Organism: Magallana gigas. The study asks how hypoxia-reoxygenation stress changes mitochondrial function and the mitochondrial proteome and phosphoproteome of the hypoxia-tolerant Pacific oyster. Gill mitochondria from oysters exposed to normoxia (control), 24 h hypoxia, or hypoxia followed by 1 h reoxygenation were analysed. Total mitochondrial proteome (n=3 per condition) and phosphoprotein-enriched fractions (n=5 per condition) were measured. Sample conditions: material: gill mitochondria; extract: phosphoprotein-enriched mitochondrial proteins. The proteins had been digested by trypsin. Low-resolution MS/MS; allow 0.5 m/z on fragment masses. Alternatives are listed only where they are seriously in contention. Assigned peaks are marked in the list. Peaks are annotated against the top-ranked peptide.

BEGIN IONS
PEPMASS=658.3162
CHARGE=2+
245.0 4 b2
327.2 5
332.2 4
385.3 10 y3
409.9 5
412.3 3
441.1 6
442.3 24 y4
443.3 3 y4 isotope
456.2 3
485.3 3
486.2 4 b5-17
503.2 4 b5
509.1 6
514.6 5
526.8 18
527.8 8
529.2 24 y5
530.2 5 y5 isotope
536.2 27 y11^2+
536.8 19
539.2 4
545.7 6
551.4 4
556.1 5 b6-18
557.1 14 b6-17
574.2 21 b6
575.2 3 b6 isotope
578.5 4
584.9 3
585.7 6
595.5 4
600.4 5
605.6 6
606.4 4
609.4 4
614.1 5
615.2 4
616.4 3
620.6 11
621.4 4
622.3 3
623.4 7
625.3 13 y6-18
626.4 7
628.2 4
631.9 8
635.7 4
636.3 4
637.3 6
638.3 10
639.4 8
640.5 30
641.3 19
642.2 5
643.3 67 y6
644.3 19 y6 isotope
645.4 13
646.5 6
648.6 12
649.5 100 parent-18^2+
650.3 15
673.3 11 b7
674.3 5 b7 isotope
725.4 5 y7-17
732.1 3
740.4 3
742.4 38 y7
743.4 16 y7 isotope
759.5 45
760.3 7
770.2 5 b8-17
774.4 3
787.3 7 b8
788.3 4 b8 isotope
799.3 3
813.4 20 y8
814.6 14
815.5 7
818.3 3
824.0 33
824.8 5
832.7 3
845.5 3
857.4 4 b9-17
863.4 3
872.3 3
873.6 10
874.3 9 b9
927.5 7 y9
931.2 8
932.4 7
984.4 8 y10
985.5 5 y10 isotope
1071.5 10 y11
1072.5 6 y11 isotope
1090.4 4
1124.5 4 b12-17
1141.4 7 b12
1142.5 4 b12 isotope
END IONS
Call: DESGNAVNSGPIR
Confidence: firm, 99%
Formula: C52H86N18O22
Precursor mass error: +1.1 ppm
Cleavages seen: 10 of 12
Observed mass: 1314.618 Da